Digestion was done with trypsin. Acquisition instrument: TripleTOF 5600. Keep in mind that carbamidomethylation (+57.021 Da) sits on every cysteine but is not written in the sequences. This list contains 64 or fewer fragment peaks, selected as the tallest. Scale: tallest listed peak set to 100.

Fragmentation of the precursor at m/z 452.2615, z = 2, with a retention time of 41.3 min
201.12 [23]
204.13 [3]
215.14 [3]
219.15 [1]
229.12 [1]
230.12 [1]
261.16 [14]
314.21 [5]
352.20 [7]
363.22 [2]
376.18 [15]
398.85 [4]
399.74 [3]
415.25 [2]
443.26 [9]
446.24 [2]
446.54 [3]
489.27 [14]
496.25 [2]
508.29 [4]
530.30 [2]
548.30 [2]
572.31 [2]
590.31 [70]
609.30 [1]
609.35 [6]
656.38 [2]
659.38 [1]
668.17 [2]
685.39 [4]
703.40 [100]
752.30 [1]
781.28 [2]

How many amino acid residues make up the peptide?
Length: 9 residues.

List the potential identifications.
SLITIDGGK
Assignment confidence: 99%

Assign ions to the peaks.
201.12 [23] b2
204.13 [3] y2
215.14 [3] int. IT
219.15 [1] none
229.12 [1] int. ID
230.12 [1] none
261.16 [14] y3
314.21 [5] b3
352.20 [7] y7^2+
363.22 [2] none
376.18 [15] y4
398.85 [4] none
399.74 [3] y8-H2O^2+
415.25 [2] b4
443.26 [9] prec-H2O^2+
446.24 [2] none
446.54 [3] none
489.27 [14] y5
496.25 [2] none
508.29 [4] none
530.30 [2] none
548.30 [2] none
572.31 [2] y6-H2O
590.31 [70] y6
609.30 [1] none
609.35 [6] none
656.38 [2] none
659.38 [1] none
668.17 [2] none
685.39 [4] y7-H2O
703.40 [100] y7
752.30 [1] none
781.28 [2] none

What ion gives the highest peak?
m/z: 703.40 | Ion: y7 | Description: the last 7 residues (ITIDGGK), charge 1+

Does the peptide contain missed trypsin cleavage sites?
Missed sites: 0.

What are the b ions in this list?
b2, b3 and b4.